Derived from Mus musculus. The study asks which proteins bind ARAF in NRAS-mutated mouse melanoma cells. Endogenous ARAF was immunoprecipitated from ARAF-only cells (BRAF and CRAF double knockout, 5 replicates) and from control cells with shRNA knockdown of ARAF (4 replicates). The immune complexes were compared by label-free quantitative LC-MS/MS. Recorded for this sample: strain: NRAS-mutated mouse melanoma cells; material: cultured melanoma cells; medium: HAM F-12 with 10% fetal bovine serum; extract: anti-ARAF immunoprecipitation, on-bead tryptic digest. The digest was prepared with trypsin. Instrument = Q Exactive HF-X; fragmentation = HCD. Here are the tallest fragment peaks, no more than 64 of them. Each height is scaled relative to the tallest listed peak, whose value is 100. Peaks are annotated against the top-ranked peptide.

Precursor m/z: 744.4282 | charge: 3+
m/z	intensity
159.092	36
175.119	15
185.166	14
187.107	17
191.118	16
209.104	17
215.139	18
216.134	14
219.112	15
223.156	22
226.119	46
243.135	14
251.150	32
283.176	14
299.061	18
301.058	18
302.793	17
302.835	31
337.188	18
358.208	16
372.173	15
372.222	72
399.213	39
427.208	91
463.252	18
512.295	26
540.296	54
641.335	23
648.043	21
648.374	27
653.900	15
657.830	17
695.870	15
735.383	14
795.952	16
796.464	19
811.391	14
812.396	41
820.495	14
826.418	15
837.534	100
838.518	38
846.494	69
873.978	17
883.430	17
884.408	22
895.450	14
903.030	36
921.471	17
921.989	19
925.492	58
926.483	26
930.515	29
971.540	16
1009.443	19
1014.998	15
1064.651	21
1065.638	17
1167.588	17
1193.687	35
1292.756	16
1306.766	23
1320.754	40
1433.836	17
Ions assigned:
ion	m/z
a2	191.118
internal AH	209.104
internal IT	215.139
b2	219.112
internal HI-CO	223.156
internal PQ	226.119
internal HI	251.150
y3	372.222
a4	399.213
b4	427.208
b10++	463.252
a5	512.295
b5	540.296
b6	641.335
y18+++	648.043
y18+++ iso1	648.374
y11++	653.900
b9	812.396
y7-NH3	820.495
y7	837.534
y16++	846.494
b17++	873.978
y17++	903.030
b10	925.492
b18++	930.515
y9	1064.651
y10	1193.687
y11	1306.766
Interpretation: AFAHITGGGLLENIPRVLPQK (99%)
Monoisotopic mass: 2230.2586 Da; Explained intensity: 59%; From protein: Trifunctional purine biosynthetic protein adenosine-3 (Gart, Q64737); Location: 677-697; Order not fixed by the main ion series: A1-F2, N13-I14, P15-V17, P19-K21